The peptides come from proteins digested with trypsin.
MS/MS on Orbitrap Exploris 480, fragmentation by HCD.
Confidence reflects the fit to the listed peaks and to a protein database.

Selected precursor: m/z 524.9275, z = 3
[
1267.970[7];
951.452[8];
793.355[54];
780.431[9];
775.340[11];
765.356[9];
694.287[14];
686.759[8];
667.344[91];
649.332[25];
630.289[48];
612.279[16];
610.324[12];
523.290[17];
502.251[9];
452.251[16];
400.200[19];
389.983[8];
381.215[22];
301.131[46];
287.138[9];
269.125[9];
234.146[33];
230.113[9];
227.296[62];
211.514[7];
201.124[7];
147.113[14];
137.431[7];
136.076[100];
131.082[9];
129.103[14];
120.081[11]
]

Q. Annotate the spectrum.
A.
147.113 y1
234.146 y2
381.215 y3
452.251 y4
523.290 y5
610.324 y6
667.344 y7
780.431 y8
301.131 b2
400.200 b3
630.289 b5
793.355 b6
129.103 y1-H2O
649.332 y7-H2O
612.279 b5-H2O
775.340 b6-H2O
765.356 a6
201.124 int. VT
230.113 int. SAA
287.138 int. GSAA
120.081 imm(F)
136.076 imm(Y)

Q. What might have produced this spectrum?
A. YHVTEYLGSAAFSK, secure, 99%

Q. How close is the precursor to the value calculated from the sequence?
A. Computed m/z 524.9279, giving -0.8 ppm error.